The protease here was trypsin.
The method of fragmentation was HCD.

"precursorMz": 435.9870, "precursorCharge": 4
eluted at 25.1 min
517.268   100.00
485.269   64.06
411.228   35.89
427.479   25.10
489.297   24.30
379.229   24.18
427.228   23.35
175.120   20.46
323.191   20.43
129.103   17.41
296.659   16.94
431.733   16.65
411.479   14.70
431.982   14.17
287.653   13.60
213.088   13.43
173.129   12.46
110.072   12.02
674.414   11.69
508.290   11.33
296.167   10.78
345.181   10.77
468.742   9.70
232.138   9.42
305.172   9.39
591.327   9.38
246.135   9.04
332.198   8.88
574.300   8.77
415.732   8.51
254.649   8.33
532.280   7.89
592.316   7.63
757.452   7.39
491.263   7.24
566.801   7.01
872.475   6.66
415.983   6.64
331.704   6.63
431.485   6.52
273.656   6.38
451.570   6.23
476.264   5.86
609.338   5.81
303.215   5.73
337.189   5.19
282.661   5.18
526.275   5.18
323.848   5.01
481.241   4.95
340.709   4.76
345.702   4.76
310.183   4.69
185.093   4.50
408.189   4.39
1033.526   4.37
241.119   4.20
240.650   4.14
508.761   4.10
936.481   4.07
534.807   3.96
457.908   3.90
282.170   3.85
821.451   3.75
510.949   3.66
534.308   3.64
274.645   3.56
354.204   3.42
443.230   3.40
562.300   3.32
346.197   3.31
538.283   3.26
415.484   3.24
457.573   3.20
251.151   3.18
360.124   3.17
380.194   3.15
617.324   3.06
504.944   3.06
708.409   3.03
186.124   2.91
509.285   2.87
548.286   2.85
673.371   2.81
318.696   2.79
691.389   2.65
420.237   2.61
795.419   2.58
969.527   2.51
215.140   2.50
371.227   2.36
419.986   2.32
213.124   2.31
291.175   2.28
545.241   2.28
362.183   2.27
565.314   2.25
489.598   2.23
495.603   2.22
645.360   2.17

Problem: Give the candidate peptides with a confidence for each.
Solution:
1) KEIHTVPDM[+15.9949]GKWKR, 0.99

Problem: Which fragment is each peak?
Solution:
m/z 110.072: Imm-H
m/z 175.120: y1
m/z 185.093: int(PD-28)
m/z 186.124: int(GK)
m/z 213.088: int(PD)
m/z 241.119: b2-17
m/z 246.135: b4-17^2
m/z 251.151: int(IH)
m/z 254.649: b4^2
m/z 296.167: b5-18^2
m/z 296.659: b5-17^2
m/z 303.215: y2
m/z 305.172: b5^2
m/z 345.181: y8^3
m/z 345.702: b6-18^2
m/z 346.197: b6-17^2
m/z 354.204: b3-17
m/z 360.124: int(PDM[+15.9949])
m/z 362.183: int(EIH-18)
m/z 371.227: b3
m/z 379.229: y6-64^2
m/z 380.194: int(EIH)
m/z 411.228: y6^2
m/z 419.986: prec-64^4
m/z 420.237: prec-64^4+i
m/z 431.485: prec-18^4
m/z 431.733: prec-17^4
m/z 431.982: prec-17^4+i
m/z 457.573: y11^3
m/z 457.908: y11^3+i
m/z 468.742: y7^2
m/z 481.241: int(EIHT)
m/z 485.269: y8-64^2
m/z 489.297: y3
m/z 491.263: b4-17
m/z 508.290: b4
m/z 517.268: y8^2
m/z 534.807: y9-64^2
m/z 538.283: y13^3
m/z 545.241: int(PDM[+15.9949]GK)
m/z 566.801: y9^2
m/z 591.327: b5-18
m/z 592.316: b5-17
m/z 609.338: b5
m/z 617.324: y10^2
m/z 674.414: y5
m/z 708.409: b6
m/z 757.452: y6-64
m/z 821.451: y6
m/z 872.475: y7-64
m/z 936.481: y7
m/z 969.527: y8-64
m/z 1033.526: y8

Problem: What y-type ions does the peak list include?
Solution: y1, y2, y3, y5, y6, y7, y8, y9, y10, y11 and y13.

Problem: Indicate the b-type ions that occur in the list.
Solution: b3, b4, b5 and b6.